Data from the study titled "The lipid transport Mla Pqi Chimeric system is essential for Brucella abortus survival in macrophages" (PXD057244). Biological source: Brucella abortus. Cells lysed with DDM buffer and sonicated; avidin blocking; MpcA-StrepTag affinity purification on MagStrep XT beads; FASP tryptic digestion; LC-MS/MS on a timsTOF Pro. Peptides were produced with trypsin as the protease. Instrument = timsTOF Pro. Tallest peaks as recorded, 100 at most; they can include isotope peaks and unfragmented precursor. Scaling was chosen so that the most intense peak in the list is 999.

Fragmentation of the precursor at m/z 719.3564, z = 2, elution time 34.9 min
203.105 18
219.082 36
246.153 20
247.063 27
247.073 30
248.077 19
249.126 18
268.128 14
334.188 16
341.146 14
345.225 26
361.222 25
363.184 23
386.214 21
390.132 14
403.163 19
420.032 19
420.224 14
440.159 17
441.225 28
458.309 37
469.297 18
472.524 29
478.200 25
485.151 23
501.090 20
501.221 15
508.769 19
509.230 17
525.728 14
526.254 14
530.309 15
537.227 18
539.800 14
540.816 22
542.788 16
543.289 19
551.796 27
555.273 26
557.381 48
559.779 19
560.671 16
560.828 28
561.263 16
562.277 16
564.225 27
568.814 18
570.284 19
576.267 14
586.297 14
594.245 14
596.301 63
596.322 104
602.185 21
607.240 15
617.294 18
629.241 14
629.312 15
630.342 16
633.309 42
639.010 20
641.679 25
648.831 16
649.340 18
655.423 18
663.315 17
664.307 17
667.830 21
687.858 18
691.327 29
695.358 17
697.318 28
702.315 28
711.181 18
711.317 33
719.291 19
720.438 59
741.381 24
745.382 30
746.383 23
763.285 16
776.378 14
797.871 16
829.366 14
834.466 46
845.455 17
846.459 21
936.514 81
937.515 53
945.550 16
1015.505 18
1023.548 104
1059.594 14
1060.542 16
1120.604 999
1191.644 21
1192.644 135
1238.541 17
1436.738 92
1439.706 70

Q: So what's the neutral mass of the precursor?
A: Result 1436.698 Da; calc: (m/z − 1.00728) × 2.

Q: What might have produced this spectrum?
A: DMAPSTDYVIVAR (99%)

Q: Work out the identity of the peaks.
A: 219.082 (a2), 246.153 (y2), 247.073 (b2), 345.225 (y3), 458.309 (y4), 551.796 (y10-H2O++), 557.381 (y5), 596.322 (y11++), 936.514 (y8), 937.515 (y8 M+1), 1023.548 (y9), 1120.604 (y10), 1191.644 (y11)

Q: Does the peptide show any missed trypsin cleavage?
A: No site was missed.

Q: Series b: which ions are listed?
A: b2.